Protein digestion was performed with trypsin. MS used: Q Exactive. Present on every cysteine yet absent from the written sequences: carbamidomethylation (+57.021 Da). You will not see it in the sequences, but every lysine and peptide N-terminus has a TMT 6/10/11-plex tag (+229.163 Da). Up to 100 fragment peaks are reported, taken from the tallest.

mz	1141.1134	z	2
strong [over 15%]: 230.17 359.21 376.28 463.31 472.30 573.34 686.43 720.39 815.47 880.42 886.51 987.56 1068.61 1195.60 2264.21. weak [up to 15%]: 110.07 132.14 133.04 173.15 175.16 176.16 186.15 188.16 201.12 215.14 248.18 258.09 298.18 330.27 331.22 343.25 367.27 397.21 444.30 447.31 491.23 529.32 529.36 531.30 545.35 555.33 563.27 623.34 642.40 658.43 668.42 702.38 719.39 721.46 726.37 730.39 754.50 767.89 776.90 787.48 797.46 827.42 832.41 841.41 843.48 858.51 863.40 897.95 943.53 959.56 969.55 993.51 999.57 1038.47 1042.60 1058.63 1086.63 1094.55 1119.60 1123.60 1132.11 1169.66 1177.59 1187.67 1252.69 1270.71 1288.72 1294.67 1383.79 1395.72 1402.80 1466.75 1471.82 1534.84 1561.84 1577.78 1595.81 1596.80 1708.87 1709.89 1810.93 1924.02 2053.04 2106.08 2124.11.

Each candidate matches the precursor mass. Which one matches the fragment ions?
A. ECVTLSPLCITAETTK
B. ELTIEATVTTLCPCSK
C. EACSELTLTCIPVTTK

(B)
The b and y ion matches total 2 for A, 24 for B and 2 for C.

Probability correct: 0.99
Marked peaks: Imm-C(cam) 133.04 | TV internal 201.12 | LT internal 215.14 | tag ion 230.17 | CP internal 258.09 | a1 331.22 | b1 359.21 | y1 376.28 | a2 444.30 | y2 463.31 | b2 472.30 | a3 545.35 | b3-H2O 555.33 | b3 573.34 | y3 623.34 | a4 658.43 | b4-H2O 668.42 | b4 686.43 | y4-H2O 702.38 | y4 720.39 | a5 787.48 | b5-H2O 797.46 | b5 815.47 | a6 858.51 | y5-NH3 863.40 | y5 880.42 | b6 886.51 | a7 959.56 | b7-H2O 969.55 | b7 987.56 | y6 993.51 | a8 1058.63 | b8-H2O 1068.61 | b8 1086.63 | y7 1094.55 | prec-H2O^2+ 1132.11 | b9-H2O 1169.66 | y8-H2O 1177.59 | b9 1187.67 | y8 1195.60 | b10-H2O 1270.71 | b10 1288.72 | y9 1294.67 | b11-H2O 1383.79 | y10 1395.72 | y11 1466.75 | b12 1561.84 | y12-H2O 1577.78 | y12 1595.81 | y13 1708.87